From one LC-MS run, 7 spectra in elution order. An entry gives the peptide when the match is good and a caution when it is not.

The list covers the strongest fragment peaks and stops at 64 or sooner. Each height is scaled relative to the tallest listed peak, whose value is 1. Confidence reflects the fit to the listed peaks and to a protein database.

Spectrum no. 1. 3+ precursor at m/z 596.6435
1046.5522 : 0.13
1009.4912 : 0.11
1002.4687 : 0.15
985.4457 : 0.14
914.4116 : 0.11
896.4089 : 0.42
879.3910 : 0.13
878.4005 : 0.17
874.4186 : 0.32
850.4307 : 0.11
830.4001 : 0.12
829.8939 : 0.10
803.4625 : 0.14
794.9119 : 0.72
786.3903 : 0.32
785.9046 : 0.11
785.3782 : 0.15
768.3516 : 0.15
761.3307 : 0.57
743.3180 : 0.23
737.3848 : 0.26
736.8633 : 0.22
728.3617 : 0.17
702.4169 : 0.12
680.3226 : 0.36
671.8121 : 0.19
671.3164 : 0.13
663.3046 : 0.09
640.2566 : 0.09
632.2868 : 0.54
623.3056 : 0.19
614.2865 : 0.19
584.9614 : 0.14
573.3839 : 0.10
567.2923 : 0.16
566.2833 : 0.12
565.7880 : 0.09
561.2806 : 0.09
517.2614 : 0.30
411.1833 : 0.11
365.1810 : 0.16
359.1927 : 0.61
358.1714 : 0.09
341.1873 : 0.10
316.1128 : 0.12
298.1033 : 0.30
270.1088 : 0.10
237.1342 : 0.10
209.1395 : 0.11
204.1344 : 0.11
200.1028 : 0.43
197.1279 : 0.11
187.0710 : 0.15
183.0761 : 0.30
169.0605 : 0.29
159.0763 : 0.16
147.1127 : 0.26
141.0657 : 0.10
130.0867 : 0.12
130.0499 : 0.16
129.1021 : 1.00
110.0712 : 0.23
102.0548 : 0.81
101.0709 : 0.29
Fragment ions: no ion series assigned
Possible identities: unidentified

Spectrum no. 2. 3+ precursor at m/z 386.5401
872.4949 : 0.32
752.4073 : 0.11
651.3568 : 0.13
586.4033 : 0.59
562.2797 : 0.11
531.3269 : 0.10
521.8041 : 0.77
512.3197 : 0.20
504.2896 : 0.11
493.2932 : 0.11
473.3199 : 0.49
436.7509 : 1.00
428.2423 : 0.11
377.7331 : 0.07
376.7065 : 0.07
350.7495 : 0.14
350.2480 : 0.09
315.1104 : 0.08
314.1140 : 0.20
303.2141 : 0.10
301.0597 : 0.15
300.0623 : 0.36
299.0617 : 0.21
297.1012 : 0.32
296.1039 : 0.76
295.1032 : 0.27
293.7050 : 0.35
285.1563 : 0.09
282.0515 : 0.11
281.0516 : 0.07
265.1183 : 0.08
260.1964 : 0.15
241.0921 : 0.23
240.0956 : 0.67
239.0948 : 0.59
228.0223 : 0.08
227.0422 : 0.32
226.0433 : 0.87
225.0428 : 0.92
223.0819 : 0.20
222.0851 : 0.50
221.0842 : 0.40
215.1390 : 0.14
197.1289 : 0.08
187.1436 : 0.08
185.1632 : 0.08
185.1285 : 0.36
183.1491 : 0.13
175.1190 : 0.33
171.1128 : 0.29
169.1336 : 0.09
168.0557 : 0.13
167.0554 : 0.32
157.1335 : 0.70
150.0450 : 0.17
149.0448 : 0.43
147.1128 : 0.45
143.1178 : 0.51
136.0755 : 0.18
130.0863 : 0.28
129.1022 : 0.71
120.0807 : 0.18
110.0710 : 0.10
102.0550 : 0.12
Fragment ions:
m/z 175.1190: y(1)
m/z 303.2141: y(2)
m/z 504.2896: y(4)
m/z 651.3568: y(5)
m/z 752.4073: y(6)
m/z 376.7065: y(6)++
m/z 215.1390: a(2)
m/z 102.0550: imm E
m/z 120.0807: imm F
m/z 136.0755: imm Y
Possible identities:
  LEYTFSNKR	90%
Modified residues: none
Calculated mass: 1156.5877 Da

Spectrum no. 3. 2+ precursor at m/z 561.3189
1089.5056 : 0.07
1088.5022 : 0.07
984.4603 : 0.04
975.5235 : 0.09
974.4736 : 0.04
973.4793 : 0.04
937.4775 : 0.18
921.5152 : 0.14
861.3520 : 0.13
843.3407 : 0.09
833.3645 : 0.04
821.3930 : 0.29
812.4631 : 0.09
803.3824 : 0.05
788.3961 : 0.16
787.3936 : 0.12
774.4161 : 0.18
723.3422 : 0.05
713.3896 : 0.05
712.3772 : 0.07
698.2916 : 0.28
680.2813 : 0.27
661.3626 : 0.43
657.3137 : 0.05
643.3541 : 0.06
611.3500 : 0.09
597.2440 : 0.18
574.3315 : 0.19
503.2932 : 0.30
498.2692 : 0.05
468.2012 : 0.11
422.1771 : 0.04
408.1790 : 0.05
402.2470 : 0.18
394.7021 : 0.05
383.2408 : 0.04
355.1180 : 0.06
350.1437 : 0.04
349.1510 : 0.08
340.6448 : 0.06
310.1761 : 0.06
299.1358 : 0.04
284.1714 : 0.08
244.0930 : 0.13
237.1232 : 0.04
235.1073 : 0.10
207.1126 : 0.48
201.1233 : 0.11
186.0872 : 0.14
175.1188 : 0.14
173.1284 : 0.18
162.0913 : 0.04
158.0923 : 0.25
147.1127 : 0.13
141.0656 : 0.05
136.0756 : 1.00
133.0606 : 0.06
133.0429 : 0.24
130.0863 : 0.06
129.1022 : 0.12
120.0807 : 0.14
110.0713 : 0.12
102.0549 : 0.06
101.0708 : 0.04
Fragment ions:
m/z 147.1127: y(1)
m/z 310.1761: y(2)
m/z 921.5152: y(7)
m/z 201.1233: b(2)
m/z 713.3896: b(6)
m/z 812.4631: b(7)
m/z 975.5235: b(8)
m/z 129.1022: y(1)-H2O
m/z 130.0863: y(1)-NH3
m/z 173.1284: a(2)
m/z 102.0549: imm E
m/z 136.0756: imm Y
Possible identities:
  TVNLREVYK	98%
Modified residues: none
Calculated mass: 1120.6241 Da
Probable co-eluting peptide: HGC[+57.0215]LETYC[+57.0215]SATGVAR, 3+, precursor 561.25. Ions: y(1) 175.1188, b(3) 355.1180, y(4) 402.2470, b(4) 468.2012, y(5) 503.2932, y(6) 574.3315, b(5) 597.2440, y(7) 661.3626, b(6) 698.2916, y(8) 821.3930, b(7) 861.3520, y(9) 984.4603

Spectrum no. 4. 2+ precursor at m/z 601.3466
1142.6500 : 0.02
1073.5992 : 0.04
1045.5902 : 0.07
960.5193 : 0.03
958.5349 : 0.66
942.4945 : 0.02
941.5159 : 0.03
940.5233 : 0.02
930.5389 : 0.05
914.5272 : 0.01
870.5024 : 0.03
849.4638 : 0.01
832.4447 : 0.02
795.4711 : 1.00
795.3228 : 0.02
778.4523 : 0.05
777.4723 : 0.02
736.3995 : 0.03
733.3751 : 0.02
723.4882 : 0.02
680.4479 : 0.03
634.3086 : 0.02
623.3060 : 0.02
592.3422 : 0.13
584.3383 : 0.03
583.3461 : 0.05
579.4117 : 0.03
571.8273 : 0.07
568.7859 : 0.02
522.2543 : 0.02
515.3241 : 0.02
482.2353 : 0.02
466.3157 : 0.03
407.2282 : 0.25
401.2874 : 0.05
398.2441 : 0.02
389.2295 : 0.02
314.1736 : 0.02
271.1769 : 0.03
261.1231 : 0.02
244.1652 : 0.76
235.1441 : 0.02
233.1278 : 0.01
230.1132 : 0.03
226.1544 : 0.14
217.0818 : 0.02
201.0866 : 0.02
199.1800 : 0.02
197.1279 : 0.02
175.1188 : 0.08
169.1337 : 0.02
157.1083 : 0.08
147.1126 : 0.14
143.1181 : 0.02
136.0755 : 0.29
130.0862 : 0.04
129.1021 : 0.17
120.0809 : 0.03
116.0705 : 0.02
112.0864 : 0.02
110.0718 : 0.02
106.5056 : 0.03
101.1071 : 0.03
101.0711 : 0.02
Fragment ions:
m/z 147.1126: y(1)
m/z 244.1652: y(2)
m/z 407.2282: y(3)
m/z 522.2543: y(4)
m/z 623.3060: y(5)
m/z 849.4638: y(7)
m/z 1045.5902: y(9)
m/z 466.3157: b(4)
m/z 680.4479: b(6)
m/z 795.4711: b(7)
m/z 398.2441: b(7)++
m/z 958.5349: b(8)
m/z 129.1021: y(1)-H2O
m/z 130.0862: y(1)-NH3
m/z 226.1544: y(2)-H2O
m/z 832.4447: y(7)-NH3
m/z 778.4523: b(7)-NH3
m/z 389.2295: b(7)-H2O++
m/z 940.5233: b(8)-H2O
m/z 941.5159: b(8)-NH3
m/z 930.5389: a(8)
m/z 592.3422: precursor-H2O++
m/z 169.1337: internal-PV-CO
m/z 197.1279: internal-PV
m/z 217.0818: internal-TD
m/z 233.1278: internal-YP-CO
m/z 261.1231: internal-YP
m/z 101.1071: imm K
m/z 112.0864: imm R-NH3
m/z 136.0755: imm Y
Possible identities:
  RPVILTDYPK	90%
Modified residues: none
Calculated mass: 1200.6867 Da

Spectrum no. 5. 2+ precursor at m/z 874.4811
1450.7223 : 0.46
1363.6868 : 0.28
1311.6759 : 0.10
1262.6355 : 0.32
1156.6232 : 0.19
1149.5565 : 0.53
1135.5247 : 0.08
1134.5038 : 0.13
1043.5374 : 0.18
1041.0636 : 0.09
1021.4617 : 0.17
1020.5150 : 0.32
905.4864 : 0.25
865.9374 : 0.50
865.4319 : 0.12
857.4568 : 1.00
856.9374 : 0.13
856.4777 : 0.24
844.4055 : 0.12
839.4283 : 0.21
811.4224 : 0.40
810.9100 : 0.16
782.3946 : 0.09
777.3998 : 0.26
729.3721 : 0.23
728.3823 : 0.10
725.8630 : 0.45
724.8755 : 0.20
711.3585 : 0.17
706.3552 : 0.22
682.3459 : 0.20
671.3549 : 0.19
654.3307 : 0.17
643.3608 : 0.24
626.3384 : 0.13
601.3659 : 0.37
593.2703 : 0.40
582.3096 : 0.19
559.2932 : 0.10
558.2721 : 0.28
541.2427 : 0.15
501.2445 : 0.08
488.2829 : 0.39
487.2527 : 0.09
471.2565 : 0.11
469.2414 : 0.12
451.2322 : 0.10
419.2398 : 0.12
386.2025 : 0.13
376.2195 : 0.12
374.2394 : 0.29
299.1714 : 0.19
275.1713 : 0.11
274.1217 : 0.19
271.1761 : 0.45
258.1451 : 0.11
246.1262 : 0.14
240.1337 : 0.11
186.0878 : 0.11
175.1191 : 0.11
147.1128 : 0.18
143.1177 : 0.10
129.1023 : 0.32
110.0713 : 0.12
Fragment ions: no ion series assigned
Possible identities: not identified

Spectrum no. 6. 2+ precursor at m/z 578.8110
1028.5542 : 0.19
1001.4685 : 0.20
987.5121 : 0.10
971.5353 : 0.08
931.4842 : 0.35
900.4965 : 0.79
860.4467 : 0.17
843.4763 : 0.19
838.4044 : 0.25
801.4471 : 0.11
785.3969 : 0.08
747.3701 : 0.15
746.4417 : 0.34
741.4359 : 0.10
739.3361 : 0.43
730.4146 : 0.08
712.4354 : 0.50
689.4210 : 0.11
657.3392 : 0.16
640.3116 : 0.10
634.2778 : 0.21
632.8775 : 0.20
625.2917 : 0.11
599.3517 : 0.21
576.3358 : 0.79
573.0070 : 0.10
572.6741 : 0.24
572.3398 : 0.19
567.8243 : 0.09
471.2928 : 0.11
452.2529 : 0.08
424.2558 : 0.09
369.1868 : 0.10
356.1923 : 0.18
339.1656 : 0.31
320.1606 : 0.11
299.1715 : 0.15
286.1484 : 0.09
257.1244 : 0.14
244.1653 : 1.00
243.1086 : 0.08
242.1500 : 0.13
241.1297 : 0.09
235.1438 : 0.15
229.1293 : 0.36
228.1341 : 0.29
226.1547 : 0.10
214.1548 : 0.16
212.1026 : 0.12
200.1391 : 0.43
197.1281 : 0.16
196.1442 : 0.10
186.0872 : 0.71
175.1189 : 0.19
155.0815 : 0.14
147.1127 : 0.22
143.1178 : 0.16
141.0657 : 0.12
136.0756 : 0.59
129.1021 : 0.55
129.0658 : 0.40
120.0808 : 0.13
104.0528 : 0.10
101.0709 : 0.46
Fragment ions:
m/z 147.1127: y(1)
m/z 244.1653: y(2)
m/z 471.2928: y(4)
m/z 599.3517: y(5)
m/z 712.4354: y(6)
m/z 843.4763: y(7)
m/z 900.4965: y(8)
m/z 971.5353: y(9)
m/z 1028.5542: y(10)
m/z 129.0658: b(2)
m/z 186.0872: b(3)
m/z 257.1244: b(4)
m/z 129.1021: y(1)-H2O
m/z 226.1547: y(2)-H2O
m/z 101.0709: a(2)
m/z 229.1293: a(4)
m/z 356.1923: internal-LQN
m/z 104.0528: imm M
Possible identities:
  GAGAGMLQNIPK	99%
Modified residues: none
Calculated mass: 1155.6070 Da
Probable co-eluting peptide: NIALLGNDGSGK, 2+, precursor 579.81. Ions: b(2) 228.1341, b(3) 299.1715, y(7) 634.2778, y(9) 860.4467, y(10) 931.4842

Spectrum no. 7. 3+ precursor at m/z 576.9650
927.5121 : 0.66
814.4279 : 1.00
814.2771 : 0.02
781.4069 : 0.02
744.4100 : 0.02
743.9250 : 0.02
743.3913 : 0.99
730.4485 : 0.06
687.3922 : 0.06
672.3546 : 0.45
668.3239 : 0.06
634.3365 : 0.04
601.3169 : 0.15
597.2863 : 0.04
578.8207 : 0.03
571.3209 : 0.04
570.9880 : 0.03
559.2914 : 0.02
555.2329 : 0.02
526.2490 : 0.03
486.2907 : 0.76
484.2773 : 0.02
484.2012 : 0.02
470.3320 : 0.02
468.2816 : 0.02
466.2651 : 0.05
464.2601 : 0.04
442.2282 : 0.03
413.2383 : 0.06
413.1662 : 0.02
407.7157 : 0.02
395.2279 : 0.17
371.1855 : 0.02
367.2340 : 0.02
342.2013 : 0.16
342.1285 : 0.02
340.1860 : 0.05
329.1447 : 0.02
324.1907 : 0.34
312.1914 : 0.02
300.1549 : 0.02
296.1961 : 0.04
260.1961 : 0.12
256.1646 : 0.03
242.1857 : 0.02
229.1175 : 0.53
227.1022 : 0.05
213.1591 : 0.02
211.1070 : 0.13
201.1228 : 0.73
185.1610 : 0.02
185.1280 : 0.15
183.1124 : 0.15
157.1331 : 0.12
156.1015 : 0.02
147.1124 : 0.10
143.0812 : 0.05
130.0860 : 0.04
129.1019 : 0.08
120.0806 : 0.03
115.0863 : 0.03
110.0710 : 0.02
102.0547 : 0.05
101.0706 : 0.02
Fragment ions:
m/z 147.1124: y(1)
m/z 260.1961: y(2)
m/z 730.4485: y(6)
m/z 578.8207: y(10)++
m/z 129.1019: y(1)-H2O
m/z 130.0860: y(1)-NH3
m/z 242.1857: y(2)-H2O
m/z 634.3365: y(11)-NH3++
m/z 102.0547: a(1)
m/z 101.0706: imm Q
m/z 110.0710: imm H
Possible identities:
  ESDLQTSTHPPYLIK	90%
Modified residues: none
Calculated mass: 1727.8730 Da

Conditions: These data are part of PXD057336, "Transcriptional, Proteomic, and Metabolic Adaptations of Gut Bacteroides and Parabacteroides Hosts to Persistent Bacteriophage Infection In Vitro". The protease here was trypsin. Mass spectrometer Orbitrap Exploris 480, fragmentation HCD.